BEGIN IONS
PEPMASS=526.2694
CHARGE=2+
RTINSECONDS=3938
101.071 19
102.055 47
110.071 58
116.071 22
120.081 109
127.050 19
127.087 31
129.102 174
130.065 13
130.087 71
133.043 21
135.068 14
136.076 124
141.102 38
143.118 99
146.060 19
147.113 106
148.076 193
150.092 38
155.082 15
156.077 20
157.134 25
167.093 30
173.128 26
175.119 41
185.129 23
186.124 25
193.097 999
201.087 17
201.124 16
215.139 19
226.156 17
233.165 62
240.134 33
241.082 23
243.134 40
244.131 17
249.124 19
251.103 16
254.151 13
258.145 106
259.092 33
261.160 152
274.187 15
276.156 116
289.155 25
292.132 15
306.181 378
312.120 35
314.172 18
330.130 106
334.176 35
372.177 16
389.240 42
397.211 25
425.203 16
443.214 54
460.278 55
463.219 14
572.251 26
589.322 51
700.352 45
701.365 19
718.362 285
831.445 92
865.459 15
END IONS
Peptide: [Carbamidomethyl]-YIEEAIEK - high
Modified residues: carbamidomethylation on the N-terminus | Monoisotopic mass: 1050.5233 Da | Error: +0.9 ppm | Explained intensity: 70% | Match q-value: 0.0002 | Protein's organism: Homo sapiens | Neutral mass: 1050.524 Da
What each peak is: 193.097 = a_1; 306.181 = a_2; 718.362 = y_6; 129.102 = y_1-H2O; 136.076 = immonium Y; 276.156 = y_2; 330.130 = internal EEA; 147.113 = y_1; 258.145 = y_2-H2O; 831.445 = y_7; 130.087 = y_1-NH3; 460.278 = y_4; 443.214 = internal IEEA; 589.322 = y_5; 102.055 = immonium E; 700.352 = y_6-H2O; 389.240 = y_3; 243.134 = internal IE; 334.176 = b_2; 312.120 = internal EEA-H2O; 259.092 = internal EE; 157.134 = internal AI-CO; 241.082 = internal EE-H2O; 185.129 = internal AI; 215.139 = internal IE-CO; 314.172 = internal EAI; 201.087 = internal EA; 372.177 = internal IEE; 463.219 = b_3

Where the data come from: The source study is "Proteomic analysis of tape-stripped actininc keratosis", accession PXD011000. Organism(s): Homo sapiens. Sample conditions: material: skin stratum corneum (tape strip); clinical group: actinic keratosis lesion. The proteins had been digested by trypsin. MS instrument: Q Exactive | fragmentation: HCD.